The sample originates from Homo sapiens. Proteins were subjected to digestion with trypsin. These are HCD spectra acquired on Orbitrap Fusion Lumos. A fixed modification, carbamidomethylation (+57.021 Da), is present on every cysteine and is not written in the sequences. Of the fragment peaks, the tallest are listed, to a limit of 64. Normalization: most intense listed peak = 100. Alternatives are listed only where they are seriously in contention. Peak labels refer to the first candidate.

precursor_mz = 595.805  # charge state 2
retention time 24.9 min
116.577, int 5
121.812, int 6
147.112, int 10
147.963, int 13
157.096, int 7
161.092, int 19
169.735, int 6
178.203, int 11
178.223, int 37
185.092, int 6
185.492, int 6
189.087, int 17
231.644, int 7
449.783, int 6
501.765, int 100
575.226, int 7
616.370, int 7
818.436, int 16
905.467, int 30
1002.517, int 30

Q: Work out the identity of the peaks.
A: 147.112 [y1 +K], 616.370 [y4 +K(gg)VQ], 818.436 [y6 +SD], 905.467 [y7 +S], 1002.517 [y8 +P], 501.765 [y8^2], 189.087 [b2 +TS], 575.226 [b6], 161.092 [a2], 157.096 [internal-SP-28], 185.092 [internal-SP]

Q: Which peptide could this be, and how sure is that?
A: TSPSSDK(gg)VQK, probability 95%

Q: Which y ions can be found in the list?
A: y1, y4, y6, y7 and y8.

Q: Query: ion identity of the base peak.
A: m/z 501.765 = y8^2; the last 8 residues (PSSDKVQK), charge 2+.

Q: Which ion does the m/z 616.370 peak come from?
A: m/z: 616.370 | Ion: y4 | Description: the last 4 residues (KVQK), charge 1+